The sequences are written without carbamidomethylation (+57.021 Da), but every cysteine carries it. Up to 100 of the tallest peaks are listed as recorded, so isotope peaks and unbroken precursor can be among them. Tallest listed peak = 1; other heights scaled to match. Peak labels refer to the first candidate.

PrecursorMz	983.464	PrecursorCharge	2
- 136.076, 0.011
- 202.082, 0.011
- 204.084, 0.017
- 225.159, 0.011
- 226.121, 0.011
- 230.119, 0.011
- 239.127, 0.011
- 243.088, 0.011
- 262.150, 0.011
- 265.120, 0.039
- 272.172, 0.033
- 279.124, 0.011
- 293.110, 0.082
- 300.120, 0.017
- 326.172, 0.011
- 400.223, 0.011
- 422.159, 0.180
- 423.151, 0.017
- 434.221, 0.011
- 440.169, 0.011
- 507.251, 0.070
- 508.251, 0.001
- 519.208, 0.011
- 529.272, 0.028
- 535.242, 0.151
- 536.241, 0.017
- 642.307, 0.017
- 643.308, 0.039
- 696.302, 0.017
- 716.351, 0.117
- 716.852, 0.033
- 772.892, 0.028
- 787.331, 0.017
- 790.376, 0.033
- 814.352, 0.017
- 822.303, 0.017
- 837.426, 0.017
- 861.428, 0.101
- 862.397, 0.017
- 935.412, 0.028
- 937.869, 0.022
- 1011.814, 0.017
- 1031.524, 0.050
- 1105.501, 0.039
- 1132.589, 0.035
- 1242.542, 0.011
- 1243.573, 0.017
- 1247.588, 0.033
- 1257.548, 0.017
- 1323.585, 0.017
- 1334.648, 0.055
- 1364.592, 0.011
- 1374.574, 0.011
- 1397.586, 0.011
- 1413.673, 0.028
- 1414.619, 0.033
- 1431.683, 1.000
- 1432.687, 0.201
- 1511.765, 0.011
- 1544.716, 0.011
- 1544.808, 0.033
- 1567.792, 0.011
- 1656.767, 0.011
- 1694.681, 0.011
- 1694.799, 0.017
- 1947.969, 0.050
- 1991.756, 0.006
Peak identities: 1431.683 = y13, 1432.687 = y13+i, 422.159 = b3, 535.242 = b4, 716.351 = y13²⁺, 861.428 = y7, 293.110 = b2, 1334.648 = y12, 1031.524 = y9, 265.120 = a2, 643.308 = y5, 1105.501 = b10, 1132.589 = y10, 272.172 = y2, 716.852 = y13²⁺+i, 790.376 = y6, 1247.588 = y11, 772.892 = y14²⁺, 529.272 = y4, 935.412 = b8, 1413.673 = y13-H2O, 300.120 = int(PSD), 536.241 = b4+i, 837.426 = y15²⁺, 1323.585 = b12, 136.076 = Y immonium, 400.223 = y3, 1656.767 = y15-NH3
Leading candidate: YEEIPSDTGIAFNEQPR (secure)
Monoisotopic mass: 1964.9116 Da | Bonds covered: 13 of 16 | Measured neutral mass: 1964.913 Da | Order not shown by the fragments: Y1-E2, G9-I10, P16-R17

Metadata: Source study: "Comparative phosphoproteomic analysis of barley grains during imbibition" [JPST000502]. Sample details: organism: Hordeum vulgare; strain: Golden Promise; material: embryo; extract: phosphopeptide enrichment (HAMMOC, titania). Digestion was done with trypsin. Data acquired on TripleTOF 5600.